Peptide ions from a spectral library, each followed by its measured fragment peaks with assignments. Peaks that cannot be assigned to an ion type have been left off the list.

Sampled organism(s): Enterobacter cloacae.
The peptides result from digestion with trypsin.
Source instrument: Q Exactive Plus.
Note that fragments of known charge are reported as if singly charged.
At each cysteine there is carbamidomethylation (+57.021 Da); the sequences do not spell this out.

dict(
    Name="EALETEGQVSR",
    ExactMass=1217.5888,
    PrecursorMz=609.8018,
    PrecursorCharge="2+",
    peaks={
    86.097: (556, "imm. L/I"),
    102.056: (138, "a1"),
    157.134: (36, "AL-CO internal"),
    173.092: (198, "a2"),
    175.119: (72, "y1"),
    183.077: (99, "b2-H2O"),
    185.129: (27, "AL internal"),
    186.088: (12, "GQ internal"),
    200.140: (260, "QV-CO internal"),
    201.087: (404, "b2"),
    203.104: (16, "ET-CO internal"),
    213.087: (55, "ET-H2O internal"),
    215.140: (82, "LE-CO internal"),
    228.135: (32, "QV internal"),
    231.098: (40, "ET internal"),
    243.134: (175, "LE internal"),
    245.126: (16, "y2-NH3"),
    262.151: (143, "y2"),
    296.161: (136, "b3-H2O"),
    314.171: (97, "b3"),
    315.132: (10, "EGQ internal"),
    326.171: (39, "LET-H2O internal"),
    344.184: (37, "LET internal"),
    361.220: (98, "y3"),
    388.700: (18, "y7(2+)"),
    415.220: (11, "a4"),
    416.179: (12, "TEGQ internal"),
    425.206: (39, "b4-H2O"),
    443.214: (30, "b4"),
    489.280: (31, "y4"),
    526.251: (29, "b5-H2O"),
    546.300: (508, "y5"),
    657.334: (36, "y6-H2O"),
    658.320: (17, "y6-NH3"),
    675.343: (379, "y6"),
    758.380: (19, "y7-H2O"),
    776.391: (1000, "y7"),
    887.421: (197, "y8-H2O"),
    905.434: (630, "y8"),
    1000.505: (72, "y9-H2O"),
    1018.516: (219, "y9")
}
)
Assignment confidence: 99%